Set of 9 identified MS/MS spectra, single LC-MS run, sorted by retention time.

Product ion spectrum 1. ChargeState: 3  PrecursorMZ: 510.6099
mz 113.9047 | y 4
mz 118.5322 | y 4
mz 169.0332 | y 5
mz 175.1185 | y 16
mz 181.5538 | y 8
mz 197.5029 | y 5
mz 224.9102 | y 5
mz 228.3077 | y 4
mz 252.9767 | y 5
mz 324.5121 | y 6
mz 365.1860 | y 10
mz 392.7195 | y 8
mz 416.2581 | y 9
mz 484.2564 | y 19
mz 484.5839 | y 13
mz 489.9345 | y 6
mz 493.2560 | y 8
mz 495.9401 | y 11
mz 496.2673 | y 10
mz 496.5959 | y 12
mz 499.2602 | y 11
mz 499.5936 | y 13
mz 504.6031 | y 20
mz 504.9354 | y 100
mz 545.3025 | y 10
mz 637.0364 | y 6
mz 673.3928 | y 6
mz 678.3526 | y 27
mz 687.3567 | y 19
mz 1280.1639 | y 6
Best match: GTRREEQKELQR
Certainty: 90%
Calculated mass: 1528.8070 Da
Observed mass: 1528.808 Da
Interpreted peaks: y1 at 175.1185 | b6++ at 365.1860 | y6-NH3++ at 392.7195 | y3 at 416.2581 | b8-H2O++ at 484.2564 | b8++ at 493.2560 | prec-H2O+++ at 504.6031 | prec-NH3+++ at 504.9354 | y4 at 545.3025 | y5 at 673.3928 | b11++ at 678.3526

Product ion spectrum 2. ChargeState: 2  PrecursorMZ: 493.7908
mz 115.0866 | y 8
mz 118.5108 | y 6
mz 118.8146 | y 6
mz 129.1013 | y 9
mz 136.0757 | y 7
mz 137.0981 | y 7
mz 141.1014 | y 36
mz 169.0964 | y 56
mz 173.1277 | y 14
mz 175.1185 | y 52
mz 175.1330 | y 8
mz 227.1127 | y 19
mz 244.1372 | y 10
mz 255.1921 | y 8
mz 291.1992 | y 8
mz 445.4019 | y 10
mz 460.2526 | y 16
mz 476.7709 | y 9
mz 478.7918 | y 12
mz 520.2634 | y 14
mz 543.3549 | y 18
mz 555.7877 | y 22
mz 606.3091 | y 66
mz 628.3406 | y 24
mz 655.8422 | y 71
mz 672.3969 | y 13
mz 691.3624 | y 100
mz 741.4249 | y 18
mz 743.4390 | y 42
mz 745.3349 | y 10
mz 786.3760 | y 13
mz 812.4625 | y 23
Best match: SRAEALLAR
Certainty: 99%
Calculated mass: 985.5669 Da
Observed mass: 985.567 Da
Interpreted peaks: y1 at 175.1185 | b2-NH3 at 227.1127 | b2 at 244.1372 | y5 at 543.3549 | b6 at 628.3406 | y6 at 672.3969 | b7 at 741.4249 | y7 at 743.4390 | b8 at 812.4625

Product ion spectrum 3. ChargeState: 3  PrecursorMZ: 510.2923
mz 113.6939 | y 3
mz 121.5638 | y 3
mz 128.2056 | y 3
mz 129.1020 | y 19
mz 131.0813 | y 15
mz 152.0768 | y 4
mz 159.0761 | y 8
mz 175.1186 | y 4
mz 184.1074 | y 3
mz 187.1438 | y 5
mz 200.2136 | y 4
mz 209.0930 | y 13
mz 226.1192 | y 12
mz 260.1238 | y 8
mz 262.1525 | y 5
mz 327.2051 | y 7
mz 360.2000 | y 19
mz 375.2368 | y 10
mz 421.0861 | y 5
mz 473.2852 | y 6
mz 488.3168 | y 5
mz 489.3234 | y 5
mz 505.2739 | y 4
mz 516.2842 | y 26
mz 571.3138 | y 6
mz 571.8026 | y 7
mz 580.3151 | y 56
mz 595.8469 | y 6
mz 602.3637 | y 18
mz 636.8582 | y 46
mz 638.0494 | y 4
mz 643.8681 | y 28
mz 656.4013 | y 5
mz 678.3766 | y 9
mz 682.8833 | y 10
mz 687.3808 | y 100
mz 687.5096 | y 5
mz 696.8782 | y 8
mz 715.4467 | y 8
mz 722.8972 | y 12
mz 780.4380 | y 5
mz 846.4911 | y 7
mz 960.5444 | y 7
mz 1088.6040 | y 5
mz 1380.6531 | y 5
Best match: NKPTKNMINIISR
Certainty: 99%
Calculated mass: 1527.8555 Da
Observed mass: 1527.855 Da
Interpreted peaks: y1 at 175.1186 | b2-NH3 at 226.1192 | y2 at 262.1525 | y3 at 375.2368 | y4 at 488.3168 | y5 at 602.3637 | y11++ at 643.8681 | y6 at 715.4467 | y7 at 846.4911 | y8 at 960.5444

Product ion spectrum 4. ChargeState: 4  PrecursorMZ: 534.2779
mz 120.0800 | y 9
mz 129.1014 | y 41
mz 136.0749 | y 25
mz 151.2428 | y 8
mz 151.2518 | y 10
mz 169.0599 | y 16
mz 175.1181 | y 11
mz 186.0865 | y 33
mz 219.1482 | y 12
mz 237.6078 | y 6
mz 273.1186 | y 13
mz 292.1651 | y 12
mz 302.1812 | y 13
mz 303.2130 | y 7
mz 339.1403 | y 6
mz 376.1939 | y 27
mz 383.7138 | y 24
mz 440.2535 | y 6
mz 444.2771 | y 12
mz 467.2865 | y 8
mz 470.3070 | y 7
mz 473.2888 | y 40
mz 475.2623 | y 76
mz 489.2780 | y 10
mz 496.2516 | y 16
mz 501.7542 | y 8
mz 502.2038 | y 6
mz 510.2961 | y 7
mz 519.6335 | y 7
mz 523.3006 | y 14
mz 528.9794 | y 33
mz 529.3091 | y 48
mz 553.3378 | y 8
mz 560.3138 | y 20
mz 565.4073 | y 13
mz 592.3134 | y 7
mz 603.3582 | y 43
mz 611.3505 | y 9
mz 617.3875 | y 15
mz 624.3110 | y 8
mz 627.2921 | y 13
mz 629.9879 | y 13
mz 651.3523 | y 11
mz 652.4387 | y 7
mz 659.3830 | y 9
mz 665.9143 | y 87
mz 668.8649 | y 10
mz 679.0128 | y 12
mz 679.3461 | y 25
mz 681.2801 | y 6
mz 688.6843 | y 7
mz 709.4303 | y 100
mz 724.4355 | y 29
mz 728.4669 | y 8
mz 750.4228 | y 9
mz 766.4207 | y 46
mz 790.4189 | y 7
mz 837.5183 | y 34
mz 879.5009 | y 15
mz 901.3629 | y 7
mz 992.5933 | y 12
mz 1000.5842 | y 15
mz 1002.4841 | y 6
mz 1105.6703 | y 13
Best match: VFNIMREKNPDMVAGEKR
Certainty: 90%
Calculated mass: 2133.0823 Da
Observed mass: 2133.082 Da
Interpreted peaks: imm. F at 120.0800 | y1 at 175.1181 | a2 at 219.1482 | y2 at 303.2130 | y4 at 489.2780 | y9++ at 501.7542 | y5 at 560.3138 | y16+++ at 629.9879 | y6 at 659.3830 | y17+++ at 679.0128 | y17+++ isotope at 679.3461 | y7 at 790.4189

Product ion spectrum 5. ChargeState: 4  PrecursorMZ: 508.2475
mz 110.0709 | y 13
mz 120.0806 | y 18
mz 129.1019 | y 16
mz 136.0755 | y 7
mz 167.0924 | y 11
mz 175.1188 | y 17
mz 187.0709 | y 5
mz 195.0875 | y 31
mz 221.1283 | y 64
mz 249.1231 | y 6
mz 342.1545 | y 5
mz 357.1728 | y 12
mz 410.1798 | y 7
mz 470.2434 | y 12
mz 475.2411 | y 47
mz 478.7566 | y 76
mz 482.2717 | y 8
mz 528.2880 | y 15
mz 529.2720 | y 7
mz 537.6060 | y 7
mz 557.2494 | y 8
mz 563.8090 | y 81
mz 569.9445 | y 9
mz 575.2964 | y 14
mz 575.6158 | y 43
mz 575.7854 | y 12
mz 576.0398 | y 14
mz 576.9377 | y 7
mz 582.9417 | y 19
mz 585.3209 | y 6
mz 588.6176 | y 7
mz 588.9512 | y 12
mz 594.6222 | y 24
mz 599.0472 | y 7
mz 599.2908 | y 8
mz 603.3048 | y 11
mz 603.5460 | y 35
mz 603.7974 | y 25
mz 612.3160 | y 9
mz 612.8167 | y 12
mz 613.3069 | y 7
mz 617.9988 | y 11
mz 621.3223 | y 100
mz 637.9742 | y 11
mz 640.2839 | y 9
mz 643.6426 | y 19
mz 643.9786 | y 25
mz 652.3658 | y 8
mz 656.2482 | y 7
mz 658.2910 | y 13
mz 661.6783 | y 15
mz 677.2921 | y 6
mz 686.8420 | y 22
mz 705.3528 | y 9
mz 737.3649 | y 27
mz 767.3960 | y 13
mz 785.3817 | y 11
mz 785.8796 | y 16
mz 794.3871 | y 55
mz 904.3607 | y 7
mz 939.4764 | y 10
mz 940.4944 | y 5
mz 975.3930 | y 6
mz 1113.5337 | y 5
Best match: TFGHNTMDAVPRIDHYR
Certainty: 99%
Calculated mass: 2028.9588 Da
Observed mass: 2028.961 Da
Interpreted peaks: imm. H at 110.0709 | imm. F at 120.0806 | imm. Y at 136.0755 | internal GH-CO at 167.0924 | y1 at 175.1188 | internal DA at 187.0709 | internal GH at 195.0875 | a2 at 221.1283 | b2 at 249.1231 | internal FGH at 342.1545 | internal GHNT at 410.1798 | y7-NH3++ at 470.2434 | y3 at 475.2411 | y7++ at 478.7566 | internal PRID at 482.2717 | y8++ at 528.2880 | b5 at 557.2494 | y9++ at 563.8090 | y14+++ at 575.6158 | y15+++ at 594.6222 | y10-H2O++ at 612.3160 | y10-H2O++ isotope at 612.8167 | y10++ at 621.3223 | b6-H2O at 640.2839 | y16+++ at 643.6426 | y16+++ isotope at 643.9786 | b6 at 658.2910 | y11++ at 686.8420 | y12++ at 737.3649 | y13-H2O++ at 785.3817 | y13-NH3++ at 785.8796 | y13++ at 794.3871 | b8 at 904.3607 | y7-NH3 at 939.4764 | b9 at 975.3930

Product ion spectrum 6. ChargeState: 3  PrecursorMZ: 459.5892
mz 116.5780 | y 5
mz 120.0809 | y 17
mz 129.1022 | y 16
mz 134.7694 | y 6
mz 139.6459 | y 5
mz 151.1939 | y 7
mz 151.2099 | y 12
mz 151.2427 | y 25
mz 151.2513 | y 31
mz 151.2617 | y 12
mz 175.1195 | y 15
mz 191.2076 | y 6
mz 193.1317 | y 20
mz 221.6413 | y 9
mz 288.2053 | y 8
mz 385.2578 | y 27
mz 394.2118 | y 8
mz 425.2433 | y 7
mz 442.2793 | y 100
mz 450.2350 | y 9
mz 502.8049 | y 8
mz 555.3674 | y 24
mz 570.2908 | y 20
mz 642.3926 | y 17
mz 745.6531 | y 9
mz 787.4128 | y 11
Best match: EGSVKSFSLGPLR
Certainty: 99%
Calculated mass: 1375.7460 Da
Observed mass: 1375.746 Da
Interpreted peaks: imm. F at 120.0809 | y1 at 175.1195 | y3++ at 193.1317 | y4++ at 221.6413 | y2 at 288.2053 | y3 at 385.2578 | y4-NH3 at 425.2433 | y4 at 442.2793 | internal KSFS at 450.2350 | y9++ at 502.8049 | y5 at 555.3674 | b6-H2O at 570.2908 | y6 at 642.3926

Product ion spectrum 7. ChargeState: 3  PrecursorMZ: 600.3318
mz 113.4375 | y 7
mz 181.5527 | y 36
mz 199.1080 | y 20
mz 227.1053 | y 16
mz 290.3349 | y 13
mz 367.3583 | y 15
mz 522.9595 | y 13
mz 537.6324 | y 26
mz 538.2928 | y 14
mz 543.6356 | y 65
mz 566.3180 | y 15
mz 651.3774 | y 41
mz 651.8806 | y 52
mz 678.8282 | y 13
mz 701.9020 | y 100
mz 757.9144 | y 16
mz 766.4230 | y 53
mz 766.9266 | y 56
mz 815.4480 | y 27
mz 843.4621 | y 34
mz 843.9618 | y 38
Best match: LGPETGLLFPRLDQSR
Certainty: 90%
Calculated mass: 1797.9737 Da
Observed mass: 1797.974 Da
Interpreted peaks: y14+++ at 543.6356 | y9++ at 566.3180 | y11++ at 651.3774 | y11++ isotope at 651.8806 | y12++ at 701.9020 | y13-NH3++ at 757.9144 | y13++ at 766.4230 | y13++ isotope at 766.9266 | y15++ at 843.4621 | y15++ isotope at 843.9618

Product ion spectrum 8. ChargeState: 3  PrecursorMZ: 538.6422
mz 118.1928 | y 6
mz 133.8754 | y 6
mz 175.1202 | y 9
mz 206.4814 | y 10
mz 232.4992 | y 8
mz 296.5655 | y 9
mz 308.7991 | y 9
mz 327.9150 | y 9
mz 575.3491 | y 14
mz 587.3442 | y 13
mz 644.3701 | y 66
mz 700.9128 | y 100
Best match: GGVINLRLSETWLR
Certainty: 90%
Calculated mass: 1612.9049 Da
Observed mass: 1612.905 Da
Interpreted peaks: y1 at 175.1202 | y9++ at 587.3442 | y10++ at 644.3701 | y11++ at 700.9128

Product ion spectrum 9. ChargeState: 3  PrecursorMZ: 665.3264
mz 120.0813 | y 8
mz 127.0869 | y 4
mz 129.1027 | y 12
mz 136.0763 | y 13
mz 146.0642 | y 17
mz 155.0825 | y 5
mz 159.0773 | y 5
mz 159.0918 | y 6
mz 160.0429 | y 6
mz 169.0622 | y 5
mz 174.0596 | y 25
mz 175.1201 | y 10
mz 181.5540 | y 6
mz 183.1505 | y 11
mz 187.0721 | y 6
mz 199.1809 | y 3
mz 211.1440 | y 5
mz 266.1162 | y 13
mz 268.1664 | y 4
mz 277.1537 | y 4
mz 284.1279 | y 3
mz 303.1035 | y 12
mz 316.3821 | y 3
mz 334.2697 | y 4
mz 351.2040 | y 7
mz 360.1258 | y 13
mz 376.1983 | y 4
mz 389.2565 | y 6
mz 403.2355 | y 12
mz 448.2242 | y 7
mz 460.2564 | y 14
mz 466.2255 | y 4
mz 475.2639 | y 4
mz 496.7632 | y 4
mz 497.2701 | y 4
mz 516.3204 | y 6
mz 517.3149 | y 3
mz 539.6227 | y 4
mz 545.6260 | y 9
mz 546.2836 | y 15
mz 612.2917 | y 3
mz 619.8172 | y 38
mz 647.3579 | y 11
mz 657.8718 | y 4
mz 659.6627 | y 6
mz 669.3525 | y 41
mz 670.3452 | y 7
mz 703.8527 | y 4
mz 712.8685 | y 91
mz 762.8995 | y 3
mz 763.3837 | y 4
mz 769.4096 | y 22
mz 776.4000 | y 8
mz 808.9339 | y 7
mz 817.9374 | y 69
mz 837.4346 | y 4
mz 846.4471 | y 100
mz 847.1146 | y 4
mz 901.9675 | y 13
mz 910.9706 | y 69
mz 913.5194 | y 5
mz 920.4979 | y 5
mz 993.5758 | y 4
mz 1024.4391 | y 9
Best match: (ac)-MEGPLSVFGDRSTGETIR
Certainty: 99%
Calculated mass: 1992.9575 Da
Observed mass: 1992.957 Da
Interpreted peaks: imm. F at 120.0813 | internal GP-CO at 127.0869 | a1 at 146.0642 | internal GP at 155.0825 | internal TG at 159.0773 | b1 at 174.0596 | y1 at 175.1201 | internal EGP-H2O at 266.1162 | internal GPL at 268.1664 | internal EGP at 284.1279 | b2 at 303.1035 | b3 at 360.1258 | y3 at 389.2565 | y8++ at 460.2564 | y15+++ at 545.6260 | y10++ at 546.2836 | y11++ at 619.8172 | prec-NH3+++ at 659.6627 | y12++ at 669.3525 | y13++ at 712.8685 | y14++ at 769.4096 | y15-H2O++ at 808.9339 | y15++ at 817.9374 | y16-H2O++ at 837.4346 | y16++ at 846.4471 | y17-H2O++ at 901.9675 | y17++ at 910.9706
Probable co-eluting peptide: DAGDKDKEQELSEEDKQLQDELEMLVER/5 at m/z 664.72, with b2 at 187.0721 | y3 at 403.2355 | y4 at 516.3204 | y5 at 647.3579 | y6 at 776.4000

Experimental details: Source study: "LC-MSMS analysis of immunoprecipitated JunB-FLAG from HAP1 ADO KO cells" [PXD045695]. The sample was prepared from Homo sapiens. Enzyme used for proteolysis: trypsin. Instrument: Orbitrap Eclipse; fragmentation: HCD.